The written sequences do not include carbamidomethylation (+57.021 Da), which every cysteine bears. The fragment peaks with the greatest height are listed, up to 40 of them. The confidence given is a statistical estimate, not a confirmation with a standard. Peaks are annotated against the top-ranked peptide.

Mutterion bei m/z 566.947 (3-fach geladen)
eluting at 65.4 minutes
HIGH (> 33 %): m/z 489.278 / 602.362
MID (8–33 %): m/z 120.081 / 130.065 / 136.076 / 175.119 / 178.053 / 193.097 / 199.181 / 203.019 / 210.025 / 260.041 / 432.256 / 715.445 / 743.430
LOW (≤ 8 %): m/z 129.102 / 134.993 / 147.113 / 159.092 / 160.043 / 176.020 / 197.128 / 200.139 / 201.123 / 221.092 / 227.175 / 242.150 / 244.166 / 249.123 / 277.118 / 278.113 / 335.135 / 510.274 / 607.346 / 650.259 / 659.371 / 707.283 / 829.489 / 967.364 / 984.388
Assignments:
| m/z | ion |
|---|---|
| 175.119 | y1 |
| 432.256 | y4 |
| 489.278 | y5 |
| 602.362 | y6 |
| 715.445 | y7 |
| 829.489 | y8 |
| 277.118 | b2 |
| 650.259 | b5 |
| 707.283 | b6 |
| 984.388 | b8 |
| 967.364 | b8-NH3 |
| 249.123 | a2 |
| 193.097 | int GY-CO |
| 199.181 | int LI-CO |
| 221.092 | int GY |
| 227.175 | int LI |
| 278.113 | int YN |
| 335.135 | int GYN |
| 120.081 | immonium F |
| 136.076 | immonium Y |
Possible identities:
* FECNVGYNLIGSAVR, probability 99%
Elemental formula: C74H115N21O23S
Monoisotopic mass: 1697.8195 Da
Cleavages seen: 9 of 14
Taxon: Porites lobata
Precursor neutral mass: 1697.819 Da
Order taken from the database: F1-E2, C3-V5, S12-V14

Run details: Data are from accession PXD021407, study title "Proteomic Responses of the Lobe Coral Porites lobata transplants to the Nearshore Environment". Origin (species): Porites lobata. Conditions of this sample: material: coral fragment; extract: host S9 post-mitochondrial protein fraction, tryptic digest. Cleaved with trypsin. Peptides were fragmented with HCD and the spectra were recorded on Q Exactive.